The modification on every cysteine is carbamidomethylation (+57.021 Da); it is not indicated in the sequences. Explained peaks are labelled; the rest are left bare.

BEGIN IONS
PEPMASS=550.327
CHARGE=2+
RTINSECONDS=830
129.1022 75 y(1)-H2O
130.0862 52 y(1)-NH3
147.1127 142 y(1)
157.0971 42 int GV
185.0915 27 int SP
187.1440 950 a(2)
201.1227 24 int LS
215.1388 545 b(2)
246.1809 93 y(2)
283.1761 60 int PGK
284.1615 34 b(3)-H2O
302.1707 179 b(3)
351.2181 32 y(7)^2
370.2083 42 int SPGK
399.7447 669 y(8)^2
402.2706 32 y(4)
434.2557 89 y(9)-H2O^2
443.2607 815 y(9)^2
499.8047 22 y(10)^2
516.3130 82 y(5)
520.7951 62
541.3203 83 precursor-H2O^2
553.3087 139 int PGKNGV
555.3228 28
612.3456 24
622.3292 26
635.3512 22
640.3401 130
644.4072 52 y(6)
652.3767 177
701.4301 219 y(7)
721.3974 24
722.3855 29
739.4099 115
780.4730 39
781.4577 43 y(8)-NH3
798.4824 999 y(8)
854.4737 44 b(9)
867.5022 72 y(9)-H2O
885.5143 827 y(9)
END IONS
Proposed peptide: TLSPGKNGVVK (0.99)
PTMs: none | Calculated monoisotopic mass: 1098.6397 Da | Share of listed intensity explained: 91% | Bond coverage: 9 of 10 | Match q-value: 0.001 | Neutral mass: 1098.639 Da | Order not fixed by the main ion series: G8-V9

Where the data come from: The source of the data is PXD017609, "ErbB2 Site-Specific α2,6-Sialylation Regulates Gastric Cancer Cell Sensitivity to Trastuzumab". Taxon: Homo sapiens. The study maps site-specific N-glycosylation of the ErbB2 receptor in gastric cancer cells and asks how ST6Gal1-mediated alpha2,6-sialylation affects trastuzumab sensitivity. ErbB2 was immunoprecipitated from NCI-N87 wild-type and three CRISPR ST6GAL1 knockout clones (two biological replicates), gel-purified and analysed by glycoproteomics. Proteins were digested with trypsin. Which instrument and fragmentation? Orbitrap Fusion and HCD.